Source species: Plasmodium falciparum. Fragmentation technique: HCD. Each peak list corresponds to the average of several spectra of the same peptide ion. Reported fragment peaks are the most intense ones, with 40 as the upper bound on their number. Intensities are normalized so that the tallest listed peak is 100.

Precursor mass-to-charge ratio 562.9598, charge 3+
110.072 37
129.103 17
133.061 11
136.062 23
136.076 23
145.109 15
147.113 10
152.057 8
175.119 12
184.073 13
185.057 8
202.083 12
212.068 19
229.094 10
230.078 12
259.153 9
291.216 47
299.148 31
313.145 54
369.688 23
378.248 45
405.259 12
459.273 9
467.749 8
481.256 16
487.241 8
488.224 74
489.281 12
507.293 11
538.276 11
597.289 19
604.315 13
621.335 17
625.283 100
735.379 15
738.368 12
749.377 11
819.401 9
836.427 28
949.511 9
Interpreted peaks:
110.072,H immonium
145.109,tag ion
202.083,internal-ND-CO
229.094,internal-NN
230.078,internal-ND
259.153,b1
291.216,y1
313.145,b4++
369.688,b5++
378.248,y2
467.749,b7-H2O++
488.224,b3
489.281,y3-H2O
507.293,y3
597.289,a4
621.335,y4
625.283,b4
735.379,y5
738.368,b5
819.401,y6-NH3
836.427,y6
949.511,y7
Putative peptide: (itraq4)-NNDHIITNNESK(itraq4) (99%)
Calculated mass: 1685.8576 Da | Bond coverage: 10 of 11 | Residues whose order the peaks leave open: N2-D3